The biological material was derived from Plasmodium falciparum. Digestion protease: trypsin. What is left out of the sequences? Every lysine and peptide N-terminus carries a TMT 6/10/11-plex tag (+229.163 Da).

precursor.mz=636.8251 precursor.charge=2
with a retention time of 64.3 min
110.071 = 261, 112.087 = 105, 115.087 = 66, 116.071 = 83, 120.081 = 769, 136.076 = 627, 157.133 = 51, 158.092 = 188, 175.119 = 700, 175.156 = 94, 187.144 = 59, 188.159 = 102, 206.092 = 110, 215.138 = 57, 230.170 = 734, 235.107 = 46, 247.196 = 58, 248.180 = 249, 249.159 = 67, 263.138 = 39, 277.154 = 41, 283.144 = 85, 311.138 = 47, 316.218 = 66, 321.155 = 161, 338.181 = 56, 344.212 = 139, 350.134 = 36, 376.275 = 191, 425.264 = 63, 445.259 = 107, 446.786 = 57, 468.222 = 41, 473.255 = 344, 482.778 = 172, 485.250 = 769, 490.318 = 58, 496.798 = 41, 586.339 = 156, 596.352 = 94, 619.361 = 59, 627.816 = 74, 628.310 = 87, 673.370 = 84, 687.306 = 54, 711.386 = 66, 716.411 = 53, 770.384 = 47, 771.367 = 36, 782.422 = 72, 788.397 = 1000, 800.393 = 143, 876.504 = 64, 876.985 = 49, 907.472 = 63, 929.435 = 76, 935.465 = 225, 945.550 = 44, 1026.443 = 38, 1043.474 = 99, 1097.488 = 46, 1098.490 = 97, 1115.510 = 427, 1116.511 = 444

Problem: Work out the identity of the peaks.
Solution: 175.119 -> y1 +R, 338.181 -> y2 +Y, 485.250 -> y3 +F, 687.306 -> y5 +SD, 800.393 -> y6 +L, 929.435 -> y7 +E, 344.212 -> b1 +N, 473.255 -> b2 +E, 586.339 -> b3 +L, 673.370 -> b4 +S, 788.397 -> b5 +D, 935.465 -> b6 +F, 158.092 -> y1-NH3, 321.155 -> y2-NH3, 468.222 -> y3-NH3, 770.384 -> b5-H2O, 771.367 -> b5-NH3, 316.218 -> a1, 445.259 -> a2, 907.472 -> a6, 627.816 -> prec-H2O++, 628.310 -> prec-NH3++, 283.144 -> int(FY-CO), 311.138 -> int(FY), 350.134 -> int(SDF), 112.087 -> imm. R-NH3, 120.081 -> imm. F, 136.076 -> imm. Y, 230.170 -> cleaved tag

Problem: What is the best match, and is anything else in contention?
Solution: NELSDFYR (99%)

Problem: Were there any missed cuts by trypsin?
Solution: No site was missed.